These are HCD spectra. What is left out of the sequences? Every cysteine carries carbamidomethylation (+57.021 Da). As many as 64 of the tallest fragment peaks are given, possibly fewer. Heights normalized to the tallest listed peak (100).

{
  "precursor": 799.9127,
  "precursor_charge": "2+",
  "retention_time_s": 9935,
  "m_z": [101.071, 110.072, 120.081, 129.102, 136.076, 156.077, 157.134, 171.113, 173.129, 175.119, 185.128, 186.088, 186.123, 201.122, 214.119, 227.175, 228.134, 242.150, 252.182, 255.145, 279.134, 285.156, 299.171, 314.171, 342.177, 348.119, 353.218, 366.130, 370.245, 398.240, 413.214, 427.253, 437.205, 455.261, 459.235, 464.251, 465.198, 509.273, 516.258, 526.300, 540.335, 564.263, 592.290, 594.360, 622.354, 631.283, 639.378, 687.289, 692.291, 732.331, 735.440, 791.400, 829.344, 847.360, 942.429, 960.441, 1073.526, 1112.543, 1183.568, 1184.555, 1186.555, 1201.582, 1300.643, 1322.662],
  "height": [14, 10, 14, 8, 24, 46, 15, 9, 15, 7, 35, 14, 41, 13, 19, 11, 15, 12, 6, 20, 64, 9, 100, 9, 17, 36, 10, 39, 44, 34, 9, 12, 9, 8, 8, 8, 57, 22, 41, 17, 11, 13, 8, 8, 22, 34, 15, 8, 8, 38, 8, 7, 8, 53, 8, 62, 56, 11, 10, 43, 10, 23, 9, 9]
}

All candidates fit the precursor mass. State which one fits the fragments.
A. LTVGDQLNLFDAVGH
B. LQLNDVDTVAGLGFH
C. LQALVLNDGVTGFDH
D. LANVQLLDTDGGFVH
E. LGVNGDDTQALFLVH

Candidate D: LANVQLLDTDGGFVH. Matched b and y ions by option: 1 for A, 2 for B, 4 for C, 16 for D and 3 for E.

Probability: 99%
Peak annotations: 299.171 is b3, 960.441 is y9, 1073.526 is y10, 847.360 is y8, 156.077 is y1, 370.245 is a4, 1184.555 is y11-NH3, 186.123 is internal-NV-CO, 516.258 is y5, 732.331 is y7, 185.128 is b2, 398.240 is b4, 631.283 is y6, 1201.582 is y11, 622.354 is b6-NH3, 509.273 is b5-NH3, 255.145 is y2, 214.119 is internal-NV, 526.300 is b5, 342.177 is internal-NVQ, 228.134 is internal-VQ, 157.134 is a2, 639.378 is b6, 101.071 is imm(Q), 186.088 is internal-AN, 120.081 is imm(F), 242.150 is internal-QL, 227.175 is internal-LL, 110.072 is imm(H), 1183.568 is y11-H2O, 285.156 is internal-ANV, 413.214 is internal-ANVQ, 1300.643 is y12, 455.261 is internal-NVQL, 942.429 is y9-H2O, 735.440 is b7-NH3, 829.344 is y8-H2O, 459.235 is y4, 592.290 is y11-H2O^2, 791.400 is prec-NH3^2